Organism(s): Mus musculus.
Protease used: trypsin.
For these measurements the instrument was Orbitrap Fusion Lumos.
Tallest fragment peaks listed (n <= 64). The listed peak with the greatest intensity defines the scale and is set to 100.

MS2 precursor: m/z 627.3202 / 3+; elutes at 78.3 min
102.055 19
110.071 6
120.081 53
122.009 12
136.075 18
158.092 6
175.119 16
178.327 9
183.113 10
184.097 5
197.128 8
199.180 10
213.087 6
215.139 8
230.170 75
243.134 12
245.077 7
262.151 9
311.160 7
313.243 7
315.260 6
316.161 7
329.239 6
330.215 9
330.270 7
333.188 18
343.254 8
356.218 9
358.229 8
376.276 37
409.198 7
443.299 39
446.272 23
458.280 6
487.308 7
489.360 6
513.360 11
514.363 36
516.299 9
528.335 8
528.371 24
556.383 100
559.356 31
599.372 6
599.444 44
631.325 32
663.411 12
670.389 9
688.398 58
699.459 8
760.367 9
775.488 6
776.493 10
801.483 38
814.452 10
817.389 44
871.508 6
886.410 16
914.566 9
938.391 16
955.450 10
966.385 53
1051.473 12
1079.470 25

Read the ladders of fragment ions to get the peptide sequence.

In neutral form, the 3+ precursor at m/z 627.3202 has a mass of 1878.939 Da.

The y ladder begins at 19.018 (water plus a proton) and is read from the C-terminus:
y1 175.119: +156.101 = R
y2 262.151: +87.032 = S
y3 333.188: +71.037 = A
y4 446.272: +113.084 = L/I
y5 559.356: +113.084 = L/I
y6 688.398: +129.042 = E
y7 801.483: +113.085 = L/I
y8 914.566: +113.083 = L/I
End of the y ladder to MH+: 965.38 = a gap of unknown composition

The b-ion series, read from the N-terminus, with a start of 1.007 (one proton):
b(n) 358.229: +357.222 = possibly Q, or A + G, after taking off the terminal +229.16
b(n) 516.299: +158.070 = possibly A + S, or G + T
b(n) 631.325: +115.026 = D
b(n) 760.367: +129.042 = E
b(n) 817.389: +57.022 = G
b(n) 966.385: +148.996 = C(+45.99)
b(n) 1079.470: +113.085 = L/I

What the steps support is [357.222 Da][158.070 Da]DEGC[Methylthio]LLELLASR; they leave the rest open. L = Leu or Ile.

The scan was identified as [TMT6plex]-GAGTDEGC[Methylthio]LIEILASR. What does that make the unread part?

[TMT6plex]-GA accounts for the 357.222 gap (calc. 357.222).
GT accounts for the 158.070 gap (calc. 158.069).
Whole peptide: calculated 1878.938 Da, measured 1878.939.

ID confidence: 99%
Fragment matches: 102.055 [imm E] | 158.092 [y1-NH3] | 175.119 [y1] | 230.170 [whole tag] | 262.151 [y2] | 316.161 [y3-NH3] | 333.188 [y3] | 356.218 [int. LIE] | 358.229 [b2] | 446.272 [y4] | 516.299 [b4] | 559.356 [y5] | 631.325 [b5] | 670.389 [y6-H2O] | 688.398 [y6] | 760.367 [b6] | 801.483 [y7] | 817.389 [b7] | 914.566 [y8] | 938.391 [a8] | 966.385 [b8] | 1051.473 [a9] | 1079.470 [b9]